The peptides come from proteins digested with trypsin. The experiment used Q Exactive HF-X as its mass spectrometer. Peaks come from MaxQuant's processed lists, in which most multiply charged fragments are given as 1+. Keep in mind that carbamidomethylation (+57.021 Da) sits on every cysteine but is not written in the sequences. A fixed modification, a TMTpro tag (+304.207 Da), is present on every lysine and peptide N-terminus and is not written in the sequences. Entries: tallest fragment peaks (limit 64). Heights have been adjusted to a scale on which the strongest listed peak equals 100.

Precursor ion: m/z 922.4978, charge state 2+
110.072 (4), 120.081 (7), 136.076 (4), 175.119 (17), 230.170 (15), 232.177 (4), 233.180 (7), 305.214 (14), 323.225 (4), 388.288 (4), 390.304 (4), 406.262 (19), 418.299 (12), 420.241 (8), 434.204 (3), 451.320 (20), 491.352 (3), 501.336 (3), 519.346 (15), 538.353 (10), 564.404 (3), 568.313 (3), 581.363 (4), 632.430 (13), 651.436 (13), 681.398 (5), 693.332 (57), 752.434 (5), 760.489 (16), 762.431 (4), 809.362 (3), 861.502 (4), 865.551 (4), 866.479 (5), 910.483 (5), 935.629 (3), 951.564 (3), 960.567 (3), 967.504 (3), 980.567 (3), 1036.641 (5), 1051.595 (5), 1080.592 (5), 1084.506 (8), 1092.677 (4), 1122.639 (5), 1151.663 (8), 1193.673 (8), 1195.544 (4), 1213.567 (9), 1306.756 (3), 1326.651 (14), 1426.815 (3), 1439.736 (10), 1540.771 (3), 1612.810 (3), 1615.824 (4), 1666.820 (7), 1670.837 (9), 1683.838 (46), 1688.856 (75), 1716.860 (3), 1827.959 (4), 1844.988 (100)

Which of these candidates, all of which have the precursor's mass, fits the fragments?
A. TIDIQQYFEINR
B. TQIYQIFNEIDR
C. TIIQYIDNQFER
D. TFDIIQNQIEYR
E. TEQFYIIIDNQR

C
Per candidate, the matched b and y ions number 3 for A, 3 for B, 9 for C, 2 for D and 2 for E.

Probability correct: 0.99
Peak labels: 120.081 = Imm-F | 136.076 = Imm-Y | 175.119 = y1 | 305.214 = tag ion | 406.262 = b1 | 434.204 = y3-NH3 | 491.352 = a2 | 501.336 = b2-H2O | 519.346 = b2 | 632.430 = b3 | 693.332 = y5 | 760.489 = b4 | 1036.641 = b6 | 1084.506 = y8 | 1151.663 = b7 | 1195.544 = y9-NH3